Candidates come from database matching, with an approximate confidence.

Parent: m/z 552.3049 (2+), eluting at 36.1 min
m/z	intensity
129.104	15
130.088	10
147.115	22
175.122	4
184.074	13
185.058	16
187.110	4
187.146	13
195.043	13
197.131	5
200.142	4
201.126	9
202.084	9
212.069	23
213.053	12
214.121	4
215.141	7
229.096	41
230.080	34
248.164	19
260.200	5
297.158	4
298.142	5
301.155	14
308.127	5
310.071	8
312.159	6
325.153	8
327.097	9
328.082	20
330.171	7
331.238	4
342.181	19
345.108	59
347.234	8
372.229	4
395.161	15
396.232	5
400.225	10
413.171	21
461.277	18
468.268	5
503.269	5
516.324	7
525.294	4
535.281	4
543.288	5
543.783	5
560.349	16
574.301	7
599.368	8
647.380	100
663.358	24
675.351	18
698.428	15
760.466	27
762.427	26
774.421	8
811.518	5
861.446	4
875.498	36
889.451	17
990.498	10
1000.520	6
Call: NNLVM[+15.9949]NAAIK
Certainty: 0.99
Not ruled out: none found
PTMs: oxidation on M5; Calculated monoisotopic mass: 1102.5805 Da; Error: +13.4 ppm; Backbone bonds with an ion: 7 of 9
Peak assignments: b2 = 229.10; y7 = 762.43; y6 = 663.36; b2-NH3 = 212.07; y1 = 147.12; b3 = 342.18; y1-H2O = 129.10; y7-CH4SO = 698.43; y1-NH3 = 130.09; b3-NH3 = 325.15; y5 = 516.32; y8-CH4SO = 811.52; y2 = 260.20; y3 = 331.24
Probable second peptide in the scan: DNDISVNVTK (2+, m/z 552.79): b2 = 230.08; y2 = 248.16; b3 = 345.11; y3 = 347.23; y4 = 461.28; y5 = 560.35; y6 = 647.38; y7 = 760.47; y8 = 875.50

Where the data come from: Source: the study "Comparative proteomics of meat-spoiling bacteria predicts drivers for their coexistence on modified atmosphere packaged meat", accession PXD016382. Peptides were generated by digestion with trypsin. Data were collected with HCD fragmentation on Q Exactive HF-X.